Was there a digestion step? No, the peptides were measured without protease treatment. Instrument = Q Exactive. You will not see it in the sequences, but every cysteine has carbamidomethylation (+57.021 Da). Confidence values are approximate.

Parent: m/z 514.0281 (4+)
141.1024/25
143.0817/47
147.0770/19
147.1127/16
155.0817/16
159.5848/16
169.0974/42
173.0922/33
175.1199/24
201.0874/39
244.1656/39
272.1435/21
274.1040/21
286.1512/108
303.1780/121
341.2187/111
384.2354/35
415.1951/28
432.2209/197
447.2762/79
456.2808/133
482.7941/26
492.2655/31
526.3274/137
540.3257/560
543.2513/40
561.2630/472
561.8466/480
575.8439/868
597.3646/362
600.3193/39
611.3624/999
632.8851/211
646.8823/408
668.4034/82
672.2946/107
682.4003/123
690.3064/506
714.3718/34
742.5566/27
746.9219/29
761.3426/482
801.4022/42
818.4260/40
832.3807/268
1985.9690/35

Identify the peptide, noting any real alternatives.
GAKRRAVATPAAAAAEEERQ
Assignment confidence: very strong

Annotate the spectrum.
611.36 b13++, 575.84 b12++, 540.33 b11++, 690.31 y5, 761.34 y6, 561.26 y4, 646.88 b14++, 832.38 y7, 432.22 y3, 456.28 b9++, 682.40 b15++, 303.18 y2, 286.15 y2-NH3, 672.29 y5-H2O, 447.28 b9-H2O++, 143.08 int. AA, 169.10 int. PA, 543.25 y4-H2O, 201.09 int. AE, 384.24 b12+++, 173.09 int. AT, 746.92 b16++, 415.20 y3-NH3, 141.10 int. PA-CO, 147.08 y1, 155.08 int. AT-H2O

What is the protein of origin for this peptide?
Large neutral amino acids transporter small subunit 1 (Slc7a5, Q9Z127, Mus musculus), residues 5 to 24.